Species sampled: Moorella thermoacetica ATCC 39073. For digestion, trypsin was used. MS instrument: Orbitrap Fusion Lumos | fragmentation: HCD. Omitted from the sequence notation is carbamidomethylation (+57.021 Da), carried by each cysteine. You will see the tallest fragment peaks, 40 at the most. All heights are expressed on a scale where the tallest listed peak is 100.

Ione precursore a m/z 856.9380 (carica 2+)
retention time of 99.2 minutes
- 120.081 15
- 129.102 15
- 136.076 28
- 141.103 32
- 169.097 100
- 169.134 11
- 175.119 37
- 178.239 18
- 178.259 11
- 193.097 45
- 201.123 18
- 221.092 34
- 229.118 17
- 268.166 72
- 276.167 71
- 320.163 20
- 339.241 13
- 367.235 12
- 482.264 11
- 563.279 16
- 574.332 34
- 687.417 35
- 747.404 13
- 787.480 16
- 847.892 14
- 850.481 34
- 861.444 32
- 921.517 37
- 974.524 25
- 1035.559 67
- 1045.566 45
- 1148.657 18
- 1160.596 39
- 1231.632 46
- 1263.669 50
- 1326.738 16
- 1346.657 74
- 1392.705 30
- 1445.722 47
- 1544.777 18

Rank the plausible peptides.
PAVVDADALNALATDTR
Match confidence: good, 90%

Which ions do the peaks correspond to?
141.103: a2; 169.097: b2; 175.119: y1; 268.166: b3; 276.167: y2; 339.241: a4; 367.235: b4; 482.264: b5; 563.279: y5; 747.404: y7; 861.444: y8; 974.524: y9; 1045.566: y10; 1160.596: y11; 1231.632: y12; 1346.657: y13; 1445.722: y14